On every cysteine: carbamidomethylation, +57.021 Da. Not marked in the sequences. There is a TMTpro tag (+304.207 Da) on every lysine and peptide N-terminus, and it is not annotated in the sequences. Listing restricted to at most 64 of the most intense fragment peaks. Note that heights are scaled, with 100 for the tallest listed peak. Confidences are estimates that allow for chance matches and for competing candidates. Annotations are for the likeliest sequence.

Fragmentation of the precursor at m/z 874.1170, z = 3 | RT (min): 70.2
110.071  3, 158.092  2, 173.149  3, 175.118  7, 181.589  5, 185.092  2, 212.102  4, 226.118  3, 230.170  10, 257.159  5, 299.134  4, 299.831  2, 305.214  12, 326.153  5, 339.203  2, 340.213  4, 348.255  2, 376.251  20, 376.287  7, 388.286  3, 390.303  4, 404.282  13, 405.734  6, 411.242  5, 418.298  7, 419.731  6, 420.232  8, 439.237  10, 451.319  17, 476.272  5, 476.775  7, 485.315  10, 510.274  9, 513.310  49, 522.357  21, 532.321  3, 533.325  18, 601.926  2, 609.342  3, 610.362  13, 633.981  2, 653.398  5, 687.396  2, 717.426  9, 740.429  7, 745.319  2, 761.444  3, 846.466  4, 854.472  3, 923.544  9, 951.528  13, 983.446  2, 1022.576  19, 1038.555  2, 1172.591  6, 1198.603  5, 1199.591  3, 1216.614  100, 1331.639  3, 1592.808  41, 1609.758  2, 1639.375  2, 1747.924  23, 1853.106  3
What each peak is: immonium H (110.07) | b2^2+ (257.16) | SPN internal (299.13) | intact tag (305.21) | PPM internal (326.15) | a1 (348.26) | b1 (376.25) | b5^2+ (419.73) | PPMI internal (439.24) | y1 (451.32) | b6^2+ (476.27) | a2 (485.32) | PPMIA internal (510.27) | b2 (513.31) | y2 (522.36) | PPMIAV internal (609.34) | b3 (610.36) | y3 (653.40) | y4 (740.43) | y5 (854.47) | b7 (1022.58) | y7 (1038.56)
Proposed sequence: AHPPMIAVGSDDSSPNSMAK
Certainty: high
Modifications: only the fixed ones | Calculated mass: 2619.3282 Da | Error: +0.4 ppm | Explained intensity: 39% | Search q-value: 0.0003 | Protein match: Nucleoporin SEH1 (Seh1l, Q8R2U0) | Taxon: Mus musculus | Order taken from the database: P4-M5, V8-S13, S14-P15
Likely co-fragmented peptide: LDPGSEETQTLVR (2+, m/z 874.97): y1 (175.12) | b2 (533.33) | b4 (687.40) | y6 (717.43) | y7 (846.47) | y11 (1216.61) | y12 (1331.64)

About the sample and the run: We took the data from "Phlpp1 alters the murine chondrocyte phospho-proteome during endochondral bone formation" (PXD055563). Sample origin: Mus musculus. Experimental condition: material: chondrocytes; extract: total protein (unenriched); fraction: 04. The protease here was trypsin. Measured on Orbitrap Fusion Lumos.